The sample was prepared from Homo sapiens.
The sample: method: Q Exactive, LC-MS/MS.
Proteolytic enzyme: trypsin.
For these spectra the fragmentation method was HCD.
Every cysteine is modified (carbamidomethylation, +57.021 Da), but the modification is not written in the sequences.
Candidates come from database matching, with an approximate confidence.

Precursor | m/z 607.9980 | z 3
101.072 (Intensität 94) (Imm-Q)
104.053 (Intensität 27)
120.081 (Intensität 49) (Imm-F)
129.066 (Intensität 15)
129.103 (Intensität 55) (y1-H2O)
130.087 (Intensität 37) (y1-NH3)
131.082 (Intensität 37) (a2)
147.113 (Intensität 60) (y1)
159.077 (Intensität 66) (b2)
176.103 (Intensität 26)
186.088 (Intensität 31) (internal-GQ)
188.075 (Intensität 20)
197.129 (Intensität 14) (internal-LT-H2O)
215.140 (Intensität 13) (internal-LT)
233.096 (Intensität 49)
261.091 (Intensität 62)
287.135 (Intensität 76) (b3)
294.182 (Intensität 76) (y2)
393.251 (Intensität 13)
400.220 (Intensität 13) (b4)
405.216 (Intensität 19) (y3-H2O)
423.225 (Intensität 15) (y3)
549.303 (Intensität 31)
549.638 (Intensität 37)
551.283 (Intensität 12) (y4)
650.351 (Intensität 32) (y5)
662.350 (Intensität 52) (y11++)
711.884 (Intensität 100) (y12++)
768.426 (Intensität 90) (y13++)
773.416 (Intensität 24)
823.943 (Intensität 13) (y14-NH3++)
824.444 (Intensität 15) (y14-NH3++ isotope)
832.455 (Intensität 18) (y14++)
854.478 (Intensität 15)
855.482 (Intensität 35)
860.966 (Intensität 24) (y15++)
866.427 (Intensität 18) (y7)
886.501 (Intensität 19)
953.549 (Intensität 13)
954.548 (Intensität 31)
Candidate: TGQLVSRLTTDVQEFK [firm, 99%]
Elemental formula: C79H132N22O27
Calculated monoisotopic mass: 1820.9632 Da
Matched intensity: 71%
Bond coverage: 11 of 15
Protein's organism: Homo sapiens